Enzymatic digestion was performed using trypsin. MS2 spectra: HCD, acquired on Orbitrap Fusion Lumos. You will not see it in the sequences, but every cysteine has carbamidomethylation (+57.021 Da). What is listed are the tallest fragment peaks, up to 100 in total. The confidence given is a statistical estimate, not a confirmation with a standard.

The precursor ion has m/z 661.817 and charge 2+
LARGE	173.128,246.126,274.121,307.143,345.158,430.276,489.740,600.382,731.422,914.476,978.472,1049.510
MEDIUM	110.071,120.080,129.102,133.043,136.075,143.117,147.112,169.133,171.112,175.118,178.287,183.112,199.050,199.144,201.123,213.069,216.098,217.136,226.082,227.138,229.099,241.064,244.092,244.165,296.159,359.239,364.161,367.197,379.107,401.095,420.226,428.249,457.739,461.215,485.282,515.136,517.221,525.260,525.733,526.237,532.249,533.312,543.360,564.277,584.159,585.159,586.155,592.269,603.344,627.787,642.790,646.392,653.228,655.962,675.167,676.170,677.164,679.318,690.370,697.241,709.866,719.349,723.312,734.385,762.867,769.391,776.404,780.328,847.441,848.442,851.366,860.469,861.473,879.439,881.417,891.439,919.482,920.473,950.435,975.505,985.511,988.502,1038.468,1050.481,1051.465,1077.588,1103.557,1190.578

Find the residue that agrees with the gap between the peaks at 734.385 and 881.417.
Here the gap is 147.032, a match for methionine (M) with oxidation with its residue mass of 147.035.

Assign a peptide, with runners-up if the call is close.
{"CLAPM[+15.9949]MSEVIR": "90%", "CLAPMM[+15.9949]SEVIR": "5%"}
Same sequence; the site is what is uncertain.

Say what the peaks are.
mz,ion
978.47,y8
246.13,a2
274.12,b2
914.48,y8-CH4SO
489.74,y8++
345.16,b3
1049.51,y9
175.12,y1
985.51,y9-CH4SO
133.04,a1
525.26,y9++
457.74,y8-CH4SO++
734.39,y6
603.34,y5
881.42,y7

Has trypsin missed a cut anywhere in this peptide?
No site was missed.

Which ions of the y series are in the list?
y1, y5, y6, y7, y8 and y9.